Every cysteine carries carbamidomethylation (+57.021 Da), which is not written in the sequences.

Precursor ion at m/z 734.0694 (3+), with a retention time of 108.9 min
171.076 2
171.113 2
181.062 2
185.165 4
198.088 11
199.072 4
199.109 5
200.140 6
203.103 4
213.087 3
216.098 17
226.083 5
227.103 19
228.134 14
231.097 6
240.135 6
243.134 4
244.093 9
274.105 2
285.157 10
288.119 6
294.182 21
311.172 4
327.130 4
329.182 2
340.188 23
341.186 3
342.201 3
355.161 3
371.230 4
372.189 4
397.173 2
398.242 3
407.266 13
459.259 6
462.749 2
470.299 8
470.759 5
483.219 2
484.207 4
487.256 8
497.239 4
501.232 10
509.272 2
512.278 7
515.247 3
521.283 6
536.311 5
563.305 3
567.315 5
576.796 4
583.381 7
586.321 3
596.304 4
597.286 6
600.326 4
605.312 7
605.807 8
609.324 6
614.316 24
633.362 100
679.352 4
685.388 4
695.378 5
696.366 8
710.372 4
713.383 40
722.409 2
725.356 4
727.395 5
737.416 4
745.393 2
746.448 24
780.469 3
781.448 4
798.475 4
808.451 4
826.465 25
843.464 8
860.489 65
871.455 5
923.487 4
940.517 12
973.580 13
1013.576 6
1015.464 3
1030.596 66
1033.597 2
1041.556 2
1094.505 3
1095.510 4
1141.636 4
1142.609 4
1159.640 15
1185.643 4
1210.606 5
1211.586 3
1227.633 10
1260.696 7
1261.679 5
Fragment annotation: 633.362: y5; 1030.596: y9; 860.489: y7; 713.383: b6; 826.465: b7; 614.316: b5; 746.448: y6; 340.188: internal-LPE; 294.182: y2; 227.103: internal-PE; 216.098: a2; 1159.640: y10; 228.134: internal-LN; 407.266: y3; 973.580: y8; 940.517: b8; 501.232: b4; 1227.633: b11; 285.157: internal-GIN; 244.093: b2; 605.807: b11-NH3 2+; 843.464: y7-NH3; 487.256: internal-PELF; 470.299: internal-KELV; 1260.696: y11; 605.312: b11-H2O 2+; 512.278: b9-H2O 2+; 288.119: internal-TEG; 597.286: b5-NH3; 231.097: internal-TE; 1013.576: y9-NH3; 521.283: b9 2+; 200.140: internal-LN-CO; 226.083: b2-H2O; 1210.606: b11-NH3; 199.109: internal-PE-CO; 470.759: b8 2+; 536.311: y4; 695.378: b6-H2O; 798.475: a7; 1141.636: y10-H2O; 311.172: internal-LNT-H2O; 923.487: b8-NH3; 679.352: y12-NH3 2+; 484.207: b4-NH3; 596.304: b5-H2O; 1142.609: y10-NH3; 203.103: internal-TE-CO; 372.189: b3; 243.134: internal-EL; 371.230: internal-KEL; 576.796: b10-H2O 2+; 808.451: b7-H2O; 685.388: a6; 342.201: internal-ELV; 586.321: a5; 398.242: internal-GINL; 355.161: b3-NH3; 213.087: internal-TE-H2O; 483.219: b4-H2O; 329.182: internal-LNT; 171.113: internal-GI; 1041.556: b9
Assignment: NEKELVLNTEGINLPELFK
Chance of being right: 99%
Backbone bonds with an ion: 16 of 18 | From protein: DNA-directed RNA polymerase I subunit RPA1 (POLR1A, O95602) | Position in protein: 1572-1590 | Species: Homo sapiens | Stretches of unproven order: N1-E2, F18-K19

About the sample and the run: Material from Homo sapiens was analysed. Recorded for this sample: treatment: SP1 motif DNA; method: label-free; digestion: trypsin and LysC. The digestion used trypsin. Fragmentation was done with HCD.